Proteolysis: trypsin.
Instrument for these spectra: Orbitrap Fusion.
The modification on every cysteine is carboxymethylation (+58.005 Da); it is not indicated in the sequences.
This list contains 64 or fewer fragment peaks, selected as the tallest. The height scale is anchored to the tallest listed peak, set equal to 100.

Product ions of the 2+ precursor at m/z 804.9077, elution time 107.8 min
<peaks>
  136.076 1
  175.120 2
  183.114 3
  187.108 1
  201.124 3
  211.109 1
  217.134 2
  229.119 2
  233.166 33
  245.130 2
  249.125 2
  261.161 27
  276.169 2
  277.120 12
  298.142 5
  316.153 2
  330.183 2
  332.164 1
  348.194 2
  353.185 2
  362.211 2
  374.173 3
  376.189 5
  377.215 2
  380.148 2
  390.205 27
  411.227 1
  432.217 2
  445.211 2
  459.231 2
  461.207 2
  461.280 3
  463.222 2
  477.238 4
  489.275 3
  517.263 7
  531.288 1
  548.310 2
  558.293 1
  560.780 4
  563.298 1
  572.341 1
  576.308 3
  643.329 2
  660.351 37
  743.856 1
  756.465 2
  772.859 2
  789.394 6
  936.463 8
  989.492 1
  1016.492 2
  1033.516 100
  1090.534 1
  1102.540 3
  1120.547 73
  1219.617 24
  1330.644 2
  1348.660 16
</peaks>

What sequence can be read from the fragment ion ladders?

With m/z 804.9077 and charge 2+, the precursor has a neutral mass of 1607.801 Da.

y series, reading in from the C-terminus, initial value water plus a proton (19.018):
y1 175.120: +156.102 = R
y2 276.169: +101.049 = T
y3 377.215: +101.046 = T
y4 563.298: +186.083 = W
y5 660.351: +97.053 = P
y6 789.394: +129.043 = E
y7 936.463: +147.069 = F
y8 1033.516: +97.053 = P
y9 1120.547: +87.031 = S
y10 1219.617: +99.070 = V
y11 1348.660: +129.043 = E
Taking the last y ion from MH+ leaves 260.15 = possibly F + L/I (order not shown)

b ions: N-terminus first, starting mass one proton (1.007):
b2 261.161: +260.154 = possibly F + L/I (order not shown)
b3 390.205: +129.044 = E
b4 489.275: +99.070 = V
b5 576.308: +87.033 = S

Together the steps give [260.154 Da]EVSPFEPWTTR, with each open stretch written as its mass.

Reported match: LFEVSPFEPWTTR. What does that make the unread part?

- LF: calculated 260.152, observed 260.154
The peptide's calculated mass is 1607.798 Da.

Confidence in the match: 0.99
Labelled peaks:
- 175.120: y1
- 187.108: int VS
- 201.124: int EV-CO
- 211.109: int EV-H2O
- 217.134: int PF-CO
- 229.119: int EV
- 233.166: a2
- 245.130: int PF
- 249.125: int FE-CO
- 261.161: b2
- 276.169: y2
- 277.120: int FE
- 298.142: int EVS-H2O
- 316.153: int EVS
- 332.164: int SPF
- 362.211: a3
- 374.173: int PFE
- 376.189: int FEV
- 377.215: y3
- 390.205: b3
- 461.207: int SPFE
- 461.280: a4
- 463.222: int FEVS
- 489.275: b4
- 517.263: y8(2+)
- 548.310: a5
- 558.293: b5-H2O
- 560.780: y9(2+)
- 563.298: y4
- 576.308: b5
- 643.329: y5-NH3
- 660.351: y5
- 789.394: y6
- 936.463: y7
- 1016.492: y8-NH3
- 1033.516: y8
- 1102.540: y9-H2O
- 1120.547: y9
- 1219.617: y10
- 1330.644: y11-H2O
- 1348.660: y11